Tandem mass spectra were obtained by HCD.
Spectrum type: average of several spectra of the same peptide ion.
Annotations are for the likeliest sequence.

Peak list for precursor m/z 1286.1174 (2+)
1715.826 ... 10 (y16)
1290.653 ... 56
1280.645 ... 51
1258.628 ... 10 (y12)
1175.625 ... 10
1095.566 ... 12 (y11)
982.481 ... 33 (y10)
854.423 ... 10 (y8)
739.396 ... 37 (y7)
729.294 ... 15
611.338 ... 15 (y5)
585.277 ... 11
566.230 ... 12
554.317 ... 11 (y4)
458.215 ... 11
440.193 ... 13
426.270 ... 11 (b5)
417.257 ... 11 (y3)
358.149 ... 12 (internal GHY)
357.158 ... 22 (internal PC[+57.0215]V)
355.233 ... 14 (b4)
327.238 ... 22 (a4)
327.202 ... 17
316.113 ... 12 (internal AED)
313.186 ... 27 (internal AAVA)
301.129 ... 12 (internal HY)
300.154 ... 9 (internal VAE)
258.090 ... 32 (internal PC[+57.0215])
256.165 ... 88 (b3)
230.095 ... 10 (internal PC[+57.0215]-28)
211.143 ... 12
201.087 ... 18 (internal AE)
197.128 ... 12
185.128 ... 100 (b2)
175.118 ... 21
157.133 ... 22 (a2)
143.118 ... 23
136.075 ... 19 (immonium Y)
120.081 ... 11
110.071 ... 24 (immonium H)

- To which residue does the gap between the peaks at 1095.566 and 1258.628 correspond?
  The residue matching the gap of 163.062 is tyrosine (Y), residue mass 163.063.

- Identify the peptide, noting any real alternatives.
  - IAAVAEDGEPC[+57.0215]VTYIGADGAGHYVK[+8.0142] 99%

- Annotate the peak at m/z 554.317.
  At m/z 554.317 the ion is y4, which denotes the last 4 residues (HYVK), charge 1+.

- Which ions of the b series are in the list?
  b2, b3, b4 and b5.